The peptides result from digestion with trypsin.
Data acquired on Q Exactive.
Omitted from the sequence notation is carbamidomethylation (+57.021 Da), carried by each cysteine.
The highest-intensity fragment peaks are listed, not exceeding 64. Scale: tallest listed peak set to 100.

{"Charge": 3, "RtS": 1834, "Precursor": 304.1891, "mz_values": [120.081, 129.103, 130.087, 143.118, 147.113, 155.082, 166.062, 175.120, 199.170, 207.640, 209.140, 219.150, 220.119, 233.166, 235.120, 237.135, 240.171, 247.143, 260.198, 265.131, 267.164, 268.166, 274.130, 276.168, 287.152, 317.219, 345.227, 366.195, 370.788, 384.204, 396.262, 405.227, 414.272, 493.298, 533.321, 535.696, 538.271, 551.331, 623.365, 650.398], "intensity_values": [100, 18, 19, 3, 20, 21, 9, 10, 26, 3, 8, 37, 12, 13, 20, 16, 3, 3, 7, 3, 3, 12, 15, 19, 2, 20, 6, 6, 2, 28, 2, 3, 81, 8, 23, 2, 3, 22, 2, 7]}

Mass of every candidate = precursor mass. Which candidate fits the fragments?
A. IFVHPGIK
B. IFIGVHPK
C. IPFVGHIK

Choose A, IFVHPGIK.

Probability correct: 0.99
Fragment assignments: {"imm F": 120.081, "y1-H2O+": 129.103, "y1-NH3+": 130.087, "y1+": 147.113, "int(PG)": 155.082, "y4++": 207.640, "int(VH-CO)": 209.140, "int(FV-CO)": 219.150, "a2+": 233.166, "int(HP)": 235.120, "int(VH)": 237.135, "int(FV)": 247.143, "y2+": 260.198, "int(PGI)": 268.166, "y5++": 276.168, "y3+": 317.219, "int(FVH)": 384.204, "y4-H2O+": 396.262, "int(HPGI)": 405.227, "y4+": 414.272, "y5+": 551.331, "y6+": 650.398}